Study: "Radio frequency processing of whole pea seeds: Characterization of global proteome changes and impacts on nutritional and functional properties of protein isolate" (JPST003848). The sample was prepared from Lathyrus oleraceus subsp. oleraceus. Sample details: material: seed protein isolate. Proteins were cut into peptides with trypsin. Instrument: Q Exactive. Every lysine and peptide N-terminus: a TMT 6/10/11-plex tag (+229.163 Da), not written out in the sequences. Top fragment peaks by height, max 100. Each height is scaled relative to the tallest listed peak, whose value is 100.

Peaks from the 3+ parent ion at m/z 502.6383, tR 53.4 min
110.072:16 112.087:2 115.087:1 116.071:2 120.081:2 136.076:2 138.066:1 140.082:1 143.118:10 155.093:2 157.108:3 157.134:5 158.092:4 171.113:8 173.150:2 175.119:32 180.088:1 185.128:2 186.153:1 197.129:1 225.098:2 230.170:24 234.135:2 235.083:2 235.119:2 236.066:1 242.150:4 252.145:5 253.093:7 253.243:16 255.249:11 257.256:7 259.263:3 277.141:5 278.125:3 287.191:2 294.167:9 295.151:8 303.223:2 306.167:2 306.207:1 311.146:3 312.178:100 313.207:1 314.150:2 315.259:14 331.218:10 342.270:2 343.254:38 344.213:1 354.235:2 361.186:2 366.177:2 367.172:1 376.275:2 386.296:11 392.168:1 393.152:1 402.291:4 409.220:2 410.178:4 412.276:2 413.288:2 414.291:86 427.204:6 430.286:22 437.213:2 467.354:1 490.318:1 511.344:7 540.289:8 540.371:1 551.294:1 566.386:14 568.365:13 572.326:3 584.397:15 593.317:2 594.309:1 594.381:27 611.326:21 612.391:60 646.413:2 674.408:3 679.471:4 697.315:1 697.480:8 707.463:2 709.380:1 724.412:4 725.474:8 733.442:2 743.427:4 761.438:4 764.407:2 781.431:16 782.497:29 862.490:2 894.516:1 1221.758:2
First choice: LAPTIGIAIDHR
Probability correct: 99%
Modified residues: only the fixed ones
Elemental formula: C65[13C]4H117N18[15N]O18
Calculated monoisotopic mass: 1504.8929 Da
Intensity explained: 75%
Cleavages seen: 11 of 11
Protein match: 60S ribosomal protein L13 (KIW84_060211, A0A9D4VZG3)
Position in protein: 89-100
Protein's organism: Pisum sativum
Observed mass: 1504.893 Da
Order taken from the database: none
Assignments: H immonium at 110.072, R-NH3 immonium at 112.087, IG-CO internal at 143.118, y1-H2O at 157.108, IA-CO internal at 157.134, y1-NH3 at 158.092, IG internal at 171.113, y1 at 175.119, IA internal at 185.128, DH-CO internal at 225.098, cleaved tag at 230.170, GIA internal at 242.150, DH internal at 253.093, y2-H2O at 294.167, y2-NH3 at 295.151, y5^2 at 306.167, y2 at 312.178, a1 at 315.259, b1 at 343.254, IDH internal at 366.177, a2 at 386.296, y3-NH3 at 410.178, b2 at 414.291, y3 at 427.204, AIDH internal at 437.213, b3 at 511.344, y4 at 540.289, a4 at 584.397, y5-H2O at 593.317, b4-H2O at 594.381, y5 at 611.326, b4 at 612.391, a5 at 697.480, b5-H2O at 707.463, y6 at 724.412, b5 at 725.474, y7-NH3 at 764.407, y7 at 781.431, b6 at 782.497, y8 at 894.516